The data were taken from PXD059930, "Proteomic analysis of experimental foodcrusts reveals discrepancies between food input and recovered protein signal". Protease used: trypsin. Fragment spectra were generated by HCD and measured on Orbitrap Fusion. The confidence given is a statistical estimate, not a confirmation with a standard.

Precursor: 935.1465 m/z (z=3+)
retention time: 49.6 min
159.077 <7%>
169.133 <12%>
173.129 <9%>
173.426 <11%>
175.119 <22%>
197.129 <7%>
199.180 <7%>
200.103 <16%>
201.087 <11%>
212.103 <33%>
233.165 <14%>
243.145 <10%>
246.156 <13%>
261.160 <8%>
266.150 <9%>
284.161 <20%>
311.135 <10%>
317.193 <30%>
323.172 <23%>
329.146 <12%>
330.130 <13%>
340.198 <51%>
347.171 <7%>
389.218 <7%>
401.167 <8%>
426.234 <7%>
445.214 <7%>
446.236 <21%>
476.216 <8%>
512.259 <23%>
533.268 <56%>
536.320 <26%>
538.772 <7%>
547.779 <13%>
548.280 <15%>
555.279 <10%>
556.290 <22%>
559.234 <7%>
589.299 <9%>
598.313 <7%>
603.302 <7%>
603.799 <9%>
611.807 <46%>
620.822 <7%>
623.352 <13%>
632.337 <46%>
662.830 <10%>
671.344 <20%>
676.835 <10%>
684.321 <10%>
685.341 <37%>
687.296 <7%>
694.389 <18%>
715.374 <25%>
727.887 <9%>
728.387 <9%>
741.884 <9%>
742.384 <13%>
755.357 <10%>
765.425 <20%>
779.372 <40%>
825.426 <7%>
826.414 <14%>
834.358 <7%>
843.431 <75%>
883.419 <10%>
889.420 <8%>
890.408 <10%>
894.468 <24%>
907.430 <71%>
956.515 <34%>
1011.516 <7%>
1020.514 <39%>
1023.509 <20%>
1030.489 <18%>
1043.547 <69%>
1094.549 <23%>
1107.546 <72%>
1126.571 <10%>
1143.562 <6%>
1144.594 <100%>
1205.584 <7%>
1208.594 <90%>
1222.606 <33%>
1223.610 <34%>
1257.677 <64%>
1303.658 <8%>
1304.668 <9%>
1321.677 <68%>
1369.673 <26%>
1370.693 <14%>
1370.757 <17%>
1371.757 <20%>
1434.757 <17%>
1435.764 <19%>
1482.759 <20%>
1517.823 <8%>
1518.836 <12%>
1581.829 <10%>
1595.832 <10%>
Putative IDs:
#1 PNKPVSAAEEAQFILTSIQM(ox)VSEAAR	firm, 99%
Chemical formula: C121H199N33O41S | Calculated mass: 2802.4222 Da | Matched intensity: 87% | Bonds covered: 23 of 25 | Organism: Beta vulgaris | Cleavage: one end was not made by the enzyme | Residues the ladder does not order: P1-N2, P4-V5
Fragment matches: SA internal (159.077); PV-CO internal (169.133); y1 (175.119); PV internal (197.129); AQ internal (200.103); AE internal (201.087); b2 (212.103); FI-CO internal (233.165); NK internal (243.145); y2 (246.156); FI internal (261.160); PVS-H2O internal (266.150); PVS internal (284.161); EAQ-H2O internal (311.135); y3 (317.193); b3-NH3 (323.172); EAQ internal (329.146); AEE internal (330.130); b3 (340.198); AQF internal (347.171); QFI internal (389.218); AAEE internal (401.167); PVSAA internal (426.234); y8-H2O^2 (445.214); y4 (446.236); EAQF internal (476.216); b10^2 (512.259); y5 (533.268); b5 (536.320); b11-H2O^2 (538.772); b11^2 (547.779); b11^2+i (548.280); PVSAAE internal (555.279); b12^2 (611.807); b6 (623.352); y6 (632.337); b13^2 (685.341); b7 (694.389); y7-CH4SO (715.374); b14^2 (741.884); b14^2+i (742.384); b8 (765.425); y7 (779.372); y8-CH4SO (843.431); y8-H2O (889.420); y8-NH3 (890.408); b9 (894.468); y8 (907.430); y9-CH4SO (956.515); y9 (1020.514); b10 (1023.509); y10-CH4SO (1043.547); b11 (1094.549); y10 (1107.546); y11-CH4SO (1144.594); b12-NH3 (1205.584); y11 (1208.594); b12 (1222.606); y23-H2O^2 (1223.610); y12-CH4SO (1257.677); y12-H2O (1303.658); y12-H2O+i (1304.668); y12 (1321.677); b13 (1369.673); y13-CH4SO (1370.757); y13-CH4SO+i (1371.757); y13 (1434.757); y13+i (1435.764); b14 (1482.759); y14-CH4SO (1517.823); y14-CH4SO+i (1518.836); y14 (1581.829); b15 (1595.832)